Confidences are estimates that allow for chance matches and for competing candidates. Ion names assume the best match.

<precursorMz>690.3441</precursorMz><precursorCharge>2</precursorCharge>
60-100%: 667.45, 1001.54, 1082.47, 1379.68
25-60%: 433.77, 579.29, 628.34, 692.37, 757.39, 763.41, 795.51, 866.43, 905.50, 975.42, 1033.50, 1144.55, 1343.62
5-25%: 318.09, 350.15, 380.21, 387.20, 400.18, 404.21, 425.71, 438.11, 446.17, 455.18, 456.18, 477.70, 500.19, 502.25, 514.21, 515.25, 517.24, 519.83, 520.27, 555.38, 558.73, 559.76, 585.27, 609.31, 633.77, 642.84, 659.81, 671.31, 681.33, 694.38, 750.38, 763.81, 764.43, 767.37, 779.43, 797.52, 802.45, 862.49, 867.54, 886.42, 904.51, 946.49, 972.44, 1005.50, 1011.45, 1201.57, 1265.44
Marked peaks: y5 = 579.29 | y6 = 692.37 | y7 = 763.41 | y8 = 862.49 | b3 = 318.09 | b5-H2O = 500.19 | parent-H2O++ = 681.33 | parent = 1379.68
Suggested sequence: SDDTVVAIPYGSR
Confidence in the match: highly likely, 90%
PTMs: none | Elemental formula: C59H94N16O22 | Monoisotopic mass: 1378.6729 Da | Intensity explained: 15% | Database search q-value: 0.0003 | Protein: ADAMTS-like protein 1 (ADAMTSL1, Q8N6G6) | Species: Homo sapiens | Precursor neutral mass: 1378.674 Da | Stretches of unproven order: S1-D3, T4-V5, P9-R13

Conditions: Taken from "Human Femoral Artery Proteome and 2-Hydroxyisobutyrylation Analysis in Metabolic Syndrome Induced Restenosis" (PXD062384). Species: Homo sapiens. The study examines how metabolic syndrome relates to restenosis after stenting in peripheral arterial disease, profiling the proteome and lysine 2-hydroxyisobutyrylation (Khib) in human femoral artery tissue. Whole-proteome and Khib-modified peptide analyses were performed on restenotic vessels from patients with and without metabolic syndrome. Proteolysis: trypsin. MS used: timsTOF Pro. Fragment m/z values are singly charged equivalents where a charge could be assigned, and as recorded otherwise.